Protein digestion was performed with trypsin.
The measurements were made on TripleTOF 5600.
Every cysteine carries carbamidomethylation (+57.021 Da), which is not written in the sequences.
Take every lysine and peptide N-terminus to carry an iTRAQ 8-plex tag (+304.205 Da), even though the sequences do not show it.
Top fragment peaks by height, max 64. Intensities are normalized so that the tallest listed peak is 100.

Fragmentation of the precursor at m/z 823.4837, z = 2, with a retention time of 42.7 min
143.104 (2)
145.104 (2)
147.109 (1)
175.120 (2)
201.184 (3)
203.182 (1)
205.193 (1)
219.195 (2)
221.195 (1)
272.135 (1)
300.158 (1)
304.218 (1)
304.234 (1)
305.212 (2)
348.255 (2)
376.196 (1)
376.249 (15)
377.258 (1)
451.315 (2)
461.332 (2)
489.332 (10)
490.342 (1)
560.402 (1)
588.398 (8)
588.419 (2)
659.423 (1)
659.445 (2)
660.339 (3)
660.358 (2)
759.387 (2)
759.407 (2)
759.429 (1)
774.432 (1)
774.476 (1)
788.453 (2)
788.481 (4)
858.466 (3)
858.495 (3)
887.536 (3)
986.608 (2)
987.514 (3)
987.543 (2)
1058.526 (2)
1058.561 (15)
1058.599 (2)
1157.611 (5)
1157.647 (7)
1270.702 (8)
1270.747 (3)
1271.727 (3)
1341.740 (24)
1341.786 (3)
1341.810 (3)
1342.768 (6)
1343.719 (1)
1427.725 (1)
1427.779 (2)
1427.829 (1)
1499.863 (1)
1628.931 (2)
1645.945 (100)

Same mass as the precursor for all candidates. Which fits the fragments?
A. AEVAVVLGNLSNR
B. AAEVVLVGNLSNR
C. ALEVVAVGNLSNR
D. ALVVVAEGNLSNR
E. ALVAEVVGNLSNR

The peptide is ALVAEVVGNLSNR (E).

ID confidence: 99%
Fragment ions: 175.120 -> y1; 376.196 -> y3; 660.339 -> y6; 759.407 -> y7; 858.466 -> y8; 987.514 -> y9; 1058.561 -> y10; 1157.611 -> y11; 1270.702 -> y12; 376.249 -> b1; 489.332 -> b2; 588.398 -> b3; 659.445 -> b4; 788.481 -> b5; 887.536 -> b6; 986.608 -> b7; 1270.747 -> b10; 272.135 -> y2-NH3; 348.255 -> a1; 461.332 -> a2; 560.402 -> a3; 1645.945 -> prec; 305.212 -> tag ion